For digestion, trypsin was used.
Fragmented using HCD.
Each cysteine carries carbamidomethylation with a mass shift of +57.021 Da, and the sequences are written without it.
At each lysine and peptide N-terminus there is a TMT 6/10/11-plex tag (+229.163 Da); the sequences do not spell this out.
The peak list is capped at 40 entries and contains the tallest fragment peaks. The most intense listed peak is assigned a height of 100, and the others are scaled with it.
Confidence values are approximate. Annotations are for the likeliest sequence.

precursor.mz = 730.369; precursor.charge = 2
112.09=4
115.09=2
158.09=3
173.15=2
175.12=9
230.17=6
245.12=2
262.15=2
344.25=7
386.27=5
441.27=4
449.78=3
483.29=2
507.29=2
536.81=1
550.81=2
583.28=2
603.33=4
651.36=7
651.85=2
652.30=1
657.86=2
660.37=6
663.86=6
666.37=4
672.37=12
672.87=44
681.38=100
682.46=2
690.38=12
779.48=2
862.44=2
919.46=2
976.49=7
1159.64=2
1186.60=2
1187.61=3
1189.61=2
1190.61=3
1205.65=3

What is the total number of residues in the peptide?
Peptide length = 11 residues.

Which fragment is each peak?
112.09 R-NH3 immonium, 158.09 y1-NH3, 175.12 y1, 230.17 whole tag, 245.12 y2-NH3, 262.15 y2, 386.27 b1, 483.29 b3-NH3, 507.29 b8-H3PO4²⁺, 550.81 b9-H3PO4²⁺, 583.28 y5, 652.30 y6-H3PO4, 681.38 parent-H3PO4²⁺, 779.48 b6-H3PO4, 862.44 y8-H3PO4, 919.46 y9-H3PO4, 976.49 y10-H3PO4

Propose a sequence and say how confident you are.
RGGPIS[Phospho]FSSSR, 0.95

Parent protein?
Myosin-10 (Myh10, Q61879), residues 1930 to 1940.

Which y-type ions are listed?
y1, y2 and y5.